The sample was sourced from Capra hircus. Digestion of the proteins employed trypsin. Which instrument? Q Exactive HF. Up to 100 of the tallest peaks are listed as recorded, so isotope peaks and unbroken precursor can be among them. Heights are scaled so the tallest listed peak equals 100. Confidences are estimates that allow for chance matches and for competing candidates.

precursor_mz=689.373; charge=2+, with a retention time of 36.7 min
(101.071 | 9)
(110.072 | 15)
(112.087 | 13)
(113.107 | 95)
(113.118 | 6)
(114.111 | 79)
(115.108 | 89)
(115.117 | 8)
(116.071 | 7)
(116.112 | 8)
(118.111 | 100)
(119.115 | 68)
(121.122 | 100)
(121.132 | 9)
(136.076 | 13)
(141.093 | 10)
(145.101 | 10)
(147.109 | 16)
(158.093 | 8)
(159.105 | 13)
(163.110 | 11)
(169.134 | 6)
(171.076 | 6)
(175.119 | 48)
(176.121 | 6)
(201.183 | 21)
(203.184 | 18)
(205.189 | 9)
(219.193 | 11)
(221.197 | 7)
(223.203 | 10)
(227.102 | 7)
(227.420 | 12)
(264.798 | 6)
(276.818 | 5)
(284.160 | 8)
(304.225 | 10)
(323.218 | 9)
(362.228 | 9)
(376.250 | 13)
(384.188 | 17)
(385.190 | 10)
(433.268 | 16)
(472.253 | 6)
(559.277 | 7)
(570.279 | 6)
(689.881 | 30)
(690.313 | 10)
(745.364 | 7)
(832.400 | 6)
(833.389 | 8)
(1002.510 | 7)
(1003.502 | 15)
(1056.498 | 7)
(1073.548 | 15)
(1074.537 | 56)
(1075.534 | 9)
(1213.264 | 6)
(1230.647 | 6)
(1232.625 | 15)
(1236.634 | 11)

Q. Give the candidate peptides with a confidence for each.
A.
1. (itraq8)-AGLSWSAPER | near certain

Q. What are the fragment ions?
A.
112.087 → Imm-R-NH3
113.107 → reporter ion
113.118 → reporter ion
114.111 → reporter ion
115.108 → reporter ion
115.117 → reporter ion
116.112 → reporter ion
118.111 → reporter ion
119.115 → reporter ion
121.122 → reporter ion
158.093 → y1-NH3
175.119 → y1
176.121 → y1 isotope
376.250 → b1
384.188 → y3-NH3
433.268 → b2
472.253 → y4
559.277 → y5
745.364 → y6
832.400 → y7
1002.510 → y9

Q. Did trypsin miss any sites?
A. No missed sites.